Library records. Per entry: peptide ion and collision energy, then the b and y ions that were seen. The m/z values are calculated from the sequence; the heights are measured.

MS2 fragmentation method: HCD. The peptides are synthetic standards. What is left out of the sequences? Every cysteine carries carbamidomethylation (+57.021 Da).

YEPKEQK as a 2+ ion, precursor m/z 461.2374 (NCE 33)
147.113 16 y1
275.171 12 y2
293.113 23 b2
315.184 27 y5++
404.214 16 y3
532.309 15 y4
629.362 100 y5
647.304 2 b5
758.404 4 y6

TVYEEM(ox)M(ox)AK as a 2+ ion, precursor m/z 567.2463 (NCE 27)
147.113 3 y1
201.123 41 b2
364.187 5 b3
467.188 40 y7++
493.229 1 b4
512.221 3 y4
516.722 2 y8++
641.263 15 y5
770.306 20 y6
933.369 100 y7
1032.438 3 y8

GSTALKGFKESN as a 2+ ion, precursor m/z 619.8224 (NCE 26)
133.061 24 y1
145.061 4 b2
220.093 36 y2
246.108 6 b3
317.146 52 b4
349.135 12 y3
405.211 6 y7++
430.230 37 b5
461.753 8 y8++
477.230 16 y4
497.272 16 y9++
510.280 27 b10++
547.796 34 y10++
553.796 57 b11++
558.325 8 b6
591.312 11 y11++
615.346 10 b7
624.299 14 y5
681.320 100 y6
762.414 26 b8
809.415 87 y7
890.509 21 b9
922.499 41 y8
993.536 18 y9
1019.552 24 b10
1094.584 3 y10
1106.584 8 b11

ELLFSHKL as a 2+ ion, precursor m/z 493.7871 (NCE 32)
132.102 13 y1
243.134 64 b2
260.197 48 y2
316.182 16 y5++
356.218 6 b3
372.724 23 y6++
397.256 42 y3
428.240 10 b7++
429.266 6 y7++
484.288 73 y4
631.356 100 y5
744.440 68 y6
855.472 5 b7
857.524 4 y7

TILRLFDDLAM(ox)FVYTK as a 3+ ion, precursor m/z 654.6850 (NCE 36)
147.113 17 y1
215.139 16 b2
248.160 20 y2
402.702 2 y6++
411.224 29 y3
484.324 5 b4
487.769 2 b8++
510.292 14 y4
597.408 2 b5
657.361 22 y5
744.477 4 b6
804.396 14 y6
859.504 14 b7
874.458 6 y14++
875.433 16 y7
974.531 100 b8
1087.615 14 b9
1158.652 10 b10

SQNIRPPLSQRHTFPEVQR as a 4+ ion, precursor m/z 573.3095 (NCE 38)
175.119 18 y1
216.098 21 b2
300.167 2 b5++
303.178 3 y2
314.674 18 y5++
330.141 3 b3
348.693 1 b6++
402.246 20 y3
507.262 2 y8++
531.289 13 y4
564.637 6 y14+++
585.312 1 y9++
599.326 4 b5
616.671 9 y15+++
628.341 50 y5
639.357 4 b11++
649.342 2 y10++
654.366 17 y16+++
692.380 100 y17+++
692.858 14 y11++
696.379 4 b6
707.887 3 b12++
735.066 8 y18+++
749.400 6 y12++
758.411 4 b13++
775.410 8 y6
797.926 10 y13++
831.945 2 b14++
846.452 41 y14++
876.457 6 y7
906.516 2 b8
1013.516 10 y8

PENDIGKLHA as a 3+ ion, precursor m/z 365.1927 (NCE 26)
227.114 23 y2
234.650 1 y4++
263.161 10 y5++
319.703 26 y6++
340.198 16 y3
341.146 13 b3
377.216 2 y7++
434.238 9 y8++
456.173 100 b4
468.293 7 y4
498.759 13 y9++
502.762 3 b9++
525.314 73 y5
569.257 1 b5
638.398 5 y6
753.425 5 y7

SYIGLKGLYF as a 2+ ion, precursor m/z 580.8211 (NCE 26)
166.086 57 y1
251.103 74 b2
329.150 25 y2
364.187 13 b3
421.208 8 b4
455.773 15 y8++
499.255 2 y4
534.292 5 b5
537.305 1 y9++
627.350 12 y5
662.387 2 b6
719.409 4 b7
740.434 10 y6
797.456 100 y7
832.493 42 b8
910.540 88 y8
995.556 44 b9

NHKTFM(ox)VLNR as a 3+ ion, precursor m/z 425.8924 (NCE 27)
175.119 18 y1
201.627 4 y3++
251.161 4 y4++
252.109 24 b2
289.162 30 y2
314.664 3 b5++
324.679 5 y5++
380.204 3 b3
398.213 5 y6++
402.246 100 y3
437.716 5 b7++
494.258 3 b8++
501.314 76 y4
512.784 39 y8++
581.313 12 y9++
628.320 3 b5
648.350 11 y5
775.356 1 b6
795.418 5 y6
896.466 7 y7

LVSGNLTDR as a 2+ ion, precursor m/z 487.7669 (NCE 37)
175.119 22 y1
213.160 11 b2
290.146 2 y2
391.194 6 y3
504.278 5 y4
618.321 4 y5
675.342 11 y6
762.374 100 y7
861.442 10 y8

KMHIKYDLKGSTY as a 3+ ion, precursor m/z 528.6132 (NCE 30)
182.081 100 y1
260.143 11 b2
283.129 19 y2
319.694 26 b5++
397.202 17 b3
401.226 18 b6++
458.739 17 b7++
473.729 8 y8++
510.286 35 b4
515.281 9 b8++
537.777 17 y9++
555.277 16 y5
579.329 11 b9++
594.319 11 y10++
607.839 8 b10++
638.381 11 b5
651.355 16 b11++
662.848 63 y11++
668.361 26 y6
701.879 45 b12++
728.369 63 y12++
783.388 27 y7
916.471 2 b7
946.452 27 y8
1029.555 6 b8
1074.547 13 y9
1187.631 4 y10

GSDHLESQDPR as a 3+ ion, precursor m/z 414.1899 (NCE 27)
136.589 2 y2++
145.061 3 b2
175.119 6 y1
272.172 100 y2
320.140 2 b6++
363.656 3 b7++
366.170 3 y6++
387.199 6 y3
397.147 4 b4
510.231 7 b5
515.257 4 y4
548.755 1 y9++
602.289 6 y5
639.273 13 b6
726.305 4 b7